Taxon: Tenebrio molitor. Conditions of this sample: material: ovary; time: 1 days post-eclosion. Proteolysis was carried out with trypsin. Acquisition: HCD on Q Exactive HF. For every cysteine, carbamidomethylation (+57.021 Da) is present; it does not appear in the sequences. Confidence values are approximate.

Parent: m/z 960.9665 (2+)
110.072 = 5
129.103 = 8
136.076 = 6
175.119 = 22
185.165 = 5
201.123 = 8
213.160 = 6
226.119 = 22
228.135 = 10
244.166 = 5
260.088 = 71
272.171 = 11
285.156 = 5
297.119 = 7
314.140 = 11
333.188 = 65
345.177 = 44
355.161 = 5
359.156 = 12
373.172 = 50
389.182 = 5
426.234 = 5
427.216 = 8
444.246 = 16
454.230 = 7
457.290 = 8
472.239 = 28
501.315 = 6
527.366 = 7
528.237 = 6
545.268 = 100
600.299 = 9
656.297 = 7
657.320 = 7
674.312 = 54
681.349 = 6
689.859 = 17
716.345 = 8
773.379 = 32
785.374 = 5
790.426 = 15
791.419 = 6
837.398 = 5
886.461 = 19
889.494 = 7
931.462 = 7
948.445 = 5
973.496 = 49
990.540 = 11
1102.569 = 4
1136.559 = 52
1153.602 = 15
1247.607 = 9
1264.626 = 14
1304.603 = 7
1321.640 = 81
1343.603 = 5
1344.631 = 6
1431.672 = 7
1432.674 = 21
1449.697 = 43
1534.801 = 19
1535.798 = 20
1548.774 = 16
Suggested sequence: SGDIVQGQYSLVEPDGTR
Confidence in the match: confident
Modified residues: none | Mass error: -2.1 ppm | Intensity explained: 76% | Bond coverage: 13 of 17 | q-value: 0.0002 | Observed mass: 1919.918 Da | Order not shown by the fragments: S1-D3, P14-D15, G16-T17
Identified fragments:
imm Y 136.076
y1 175.119
IV-CO internal 185.165
SL internal 201.123
IV internal 213.160
VQ internal 228.135
b3 260.088
VQG internal 285.156
y3 333.188
a4 345.177
b4-H2O 355.161
b4 373.172
a5 444.246
b5-H2O 454.230
b5 472.239
y5-NH3 528.237
y5 545.268
b6 600.299
y6-H2O 656.297
b7 657.320
y6 674.312
y13-H2O++ 716.345
y7 773.379
b8 785.374
y8 886.461
b9 948.445
y9 973.496
y10 1136.559
y11 1264.626
y12-NH3 1304.603
y12 1321.640
y13-NH3 1432.674
y13 1449.697
y14 1548.774